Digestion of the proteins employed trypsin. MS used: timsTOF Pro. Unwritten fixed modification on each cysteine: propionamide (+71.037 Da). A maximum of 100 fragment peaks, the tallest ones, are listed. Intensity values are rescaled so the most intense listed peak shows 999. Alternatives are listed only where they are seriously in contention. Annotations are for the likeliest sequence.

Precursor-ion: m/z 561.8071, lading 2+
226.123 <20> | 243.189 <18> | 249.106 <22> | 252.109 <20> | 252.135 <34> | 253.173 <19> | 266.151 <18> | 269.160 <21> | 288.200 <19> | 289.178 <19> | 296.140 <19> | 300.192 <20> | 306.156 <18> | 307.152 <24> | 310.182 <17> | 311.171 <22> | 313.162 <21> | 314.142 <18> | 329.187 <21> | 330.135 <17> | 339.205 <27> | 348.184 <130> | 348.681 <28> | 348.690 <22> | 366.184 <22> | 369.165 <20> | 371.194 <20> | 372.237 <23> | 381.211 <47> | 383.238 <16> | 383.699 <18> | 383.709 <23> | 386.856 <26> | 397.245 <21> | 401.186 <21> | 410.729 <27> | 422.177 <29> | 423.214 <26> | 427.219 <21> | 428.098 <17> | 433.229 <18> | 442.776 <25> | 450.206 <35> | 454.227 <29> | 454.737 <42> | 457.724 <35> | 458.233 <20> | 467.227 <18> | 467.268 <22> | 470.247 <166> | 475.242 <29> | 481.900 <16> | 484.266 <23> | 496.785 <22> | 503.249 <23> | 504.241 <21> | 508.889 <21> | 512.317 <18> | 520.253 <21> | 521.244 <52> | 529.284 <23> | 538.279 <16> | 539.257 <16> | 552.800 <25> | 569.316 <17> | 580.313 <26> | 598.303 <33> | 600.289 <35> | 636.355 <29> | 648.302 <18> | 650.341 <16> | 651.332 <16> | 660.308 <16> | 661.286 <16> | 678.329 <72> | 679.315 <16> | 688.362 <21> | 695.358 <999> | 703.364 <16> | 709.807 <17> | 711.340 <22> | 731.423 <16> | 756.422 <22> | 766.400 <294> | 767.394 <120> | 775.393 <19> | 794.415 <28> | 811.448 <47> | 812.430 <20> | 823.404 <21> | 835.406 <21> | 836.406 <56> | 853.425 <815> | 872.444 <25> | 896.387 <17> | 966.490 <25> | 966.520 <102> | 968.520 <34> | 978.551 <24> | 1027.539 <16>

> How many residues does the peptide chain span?
Peptide length = 11 residues.

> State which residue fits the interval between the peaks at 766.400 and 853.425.
The gap amounts to 87.025; the matching residue is serine (S) at residue mass 87.032.

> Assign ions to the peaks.
695.358 [y6] | 853.425 [y8] | 766.400 [y7] | 470.247 [y4] | 348.184 [y6^2+] | 966.520 [y9] | 678.329 [y6-NH3] | 836.406 [y8-NH3] | 521.244 [PQSHA internal] | 450.206 [PQSH internal] | 598.303 [y5] | 475.242 [y9-NH3^2+] | 339.205 [b4-H2O] | 552.800 [prec-H2O^2+] | 366.184 [y3-NH3] | 427.219 [y8^2+] | 835.406 [y8-H2O] | 300.192 [VIS internal] | 383.699 [y7^2+]

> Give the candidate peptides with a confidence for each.
* GVISAPQSHAR [secure, 99%]

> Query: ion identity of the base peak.
m/z 695.358: y6, the last 6 residues (PQSHAR), charge 1+.

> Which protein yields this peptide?
Synaptojanin-1 (SYNJ1, O43426), residues 1203 to 1213.

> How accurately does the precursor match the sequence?
By calculation the m/z is 561.8044, which means an error of +4.9 ppm.